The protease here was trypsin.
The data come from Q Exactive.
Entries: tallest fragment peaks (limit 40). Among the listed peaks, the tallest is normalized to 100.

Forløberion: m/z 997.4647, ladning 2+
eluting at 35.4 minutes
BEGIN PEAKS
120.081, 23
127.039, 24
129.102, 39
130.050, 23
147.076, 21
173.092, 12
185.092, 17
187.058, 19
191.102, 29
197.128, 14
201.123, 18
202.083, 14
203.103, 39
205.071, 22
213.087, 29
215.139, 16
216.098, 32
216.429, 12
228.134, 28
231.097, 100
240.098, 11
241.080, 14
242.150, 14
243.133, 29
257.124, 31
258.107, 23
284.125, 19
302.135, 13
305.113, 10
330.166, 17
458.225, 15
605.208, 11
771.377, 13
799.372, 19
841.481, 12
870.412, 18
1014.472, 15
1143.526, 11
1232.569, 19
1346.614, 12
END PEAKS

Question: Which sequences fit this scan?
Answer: TEVQFGHAGSFANSQLETA, 0.99

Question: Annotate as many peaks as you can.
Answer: 191.102 [y2+], 231.097 [b2+], 330.166 [b3+], 458.225 [b4+], 799.372 [b7+], 870.412 [b8+], 1014.472 [b10+], 1232.569 [b12+], 1346.614 [b13+], 173.092 [y2-H2O+], 302.135 [y3-H2O+], 213.087 [b2-H2O+], 1143.526 [b11-H2O+], 203.103 [a2+], 771.377 [a7+], 202.083 [internal NS], 215.139 [internal LE-CO], 216.098 [internal SQ], 228.134 [internal VQ], 242.150 [internal QL], 243.133 [internal LE], 120.081 [Imm-F]

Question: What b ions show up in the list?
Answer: b2, b3, b4, b7, b8, b10, b12 and b13.

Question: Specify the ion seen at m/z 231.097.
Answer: Peak m/z 231.097 -> b2+: the first 2 residues (TE), charge 1+.